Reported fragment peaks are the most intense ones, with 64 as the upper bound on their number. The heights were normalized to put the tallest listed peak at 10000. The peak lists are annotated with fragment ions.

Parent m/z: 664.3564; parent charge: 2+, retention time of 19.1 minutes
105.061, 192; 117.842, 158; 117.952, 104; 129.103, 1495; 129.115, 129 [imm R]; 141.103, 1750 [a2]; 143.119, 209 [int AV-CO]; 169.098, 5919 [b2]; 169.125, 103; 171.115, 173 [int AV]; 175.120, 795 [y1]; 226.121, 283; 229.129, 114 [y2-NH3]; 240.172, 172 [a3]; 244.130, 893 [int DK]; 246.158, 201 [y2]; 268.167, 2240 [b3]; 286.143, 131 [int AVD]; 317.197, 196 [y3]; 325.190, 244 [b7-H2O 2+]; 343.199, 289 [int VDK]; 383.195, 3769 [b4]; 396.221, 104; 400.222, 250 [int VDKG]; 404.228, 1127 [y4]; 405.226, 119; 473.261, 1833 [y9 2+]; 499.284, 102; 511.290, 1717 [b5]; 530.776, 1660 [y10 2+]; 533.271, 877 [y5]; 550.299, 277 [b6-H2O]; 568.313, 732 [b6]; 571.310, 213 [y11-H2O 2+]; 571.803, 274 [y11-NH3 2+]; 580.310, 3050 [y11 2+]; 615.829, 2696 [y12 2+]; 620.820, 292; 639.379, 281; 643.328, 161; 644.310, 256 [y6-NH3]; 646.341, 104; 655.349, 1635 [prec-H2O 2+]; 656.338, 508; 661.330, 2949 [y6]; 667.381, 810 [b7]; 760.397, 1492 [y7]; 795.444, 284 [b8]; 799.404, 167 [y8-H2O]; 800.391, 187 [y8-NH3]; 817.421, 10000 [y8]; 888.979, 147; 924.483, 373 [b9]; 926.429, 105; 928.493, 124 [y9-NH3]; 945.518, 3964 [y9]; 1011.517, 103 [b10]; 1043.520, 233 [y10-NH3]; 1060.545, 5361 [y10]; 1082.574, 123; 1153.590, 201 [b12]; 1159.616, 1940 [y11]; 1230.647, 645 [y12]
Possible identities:
* PAVDKGVQESAAR - confident
Formula: C55H94N18O20; Bond coverage: 12 of 12; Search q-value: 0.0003; Protein match: Elongation factor G (C3Y92_19550, A0A4P6HPS9); Location: 533-545; Termini: one end was not made by the enzyme; Stretches of unproven order: none

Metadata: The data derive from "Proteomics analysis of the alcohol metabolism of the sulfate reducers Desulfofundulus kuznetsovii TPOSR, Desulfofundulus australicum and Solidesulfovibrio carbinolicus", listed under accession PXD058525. Cleavage enzyme: trypsin. The measurements used Orbitrap Exploris 480 as the mass spectrometer and HCD for fragmentation.